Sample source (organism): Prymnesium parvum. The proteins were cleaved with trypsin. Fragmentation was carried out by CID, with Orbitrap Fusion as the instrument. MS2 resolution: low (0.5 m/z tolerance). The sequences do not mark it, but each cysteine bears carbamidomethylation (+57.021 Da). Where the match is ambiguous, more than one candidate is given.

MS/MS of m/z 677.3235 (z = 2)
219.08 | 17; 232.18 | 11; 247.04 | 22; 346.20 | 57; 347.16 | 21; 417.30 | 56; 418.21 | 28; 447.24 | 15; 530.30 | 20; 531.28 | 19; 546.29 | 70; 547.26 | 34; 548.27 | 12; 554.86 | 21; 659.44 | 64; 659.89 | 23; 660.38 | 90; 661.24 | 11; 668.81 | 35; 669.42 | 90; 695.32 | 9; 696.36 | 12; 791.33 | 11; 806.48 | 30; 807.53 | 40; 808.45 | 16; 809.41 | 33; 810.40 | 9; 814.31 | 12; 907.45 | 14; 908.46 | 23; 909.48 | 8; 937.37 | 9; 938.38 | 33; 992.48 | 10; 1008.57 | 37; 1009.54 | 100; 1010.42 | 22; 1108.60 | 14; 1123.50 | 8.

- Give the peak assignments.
  219.08 is a2, 232.18 is y2, 247.04 is b2, 346.20 is y3 or b3, 417.30 is y4, 447.24 is b4, 530.30 is b5-H2O, 546.29 is y5, 548.27 is b5, 659.44 is y6, 668.81 is p-H2O(2+), 695.32 is b6, 806.48 is y7, 808.45 is b7, 907.45 is y8, 937.37 is b8, 1008.57 is y9

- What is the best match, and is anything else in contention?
  DMVTTFLEANGR, probability 0.99

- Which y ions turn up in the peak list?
  y2, y4, y5, y6, y7, y8 and y9.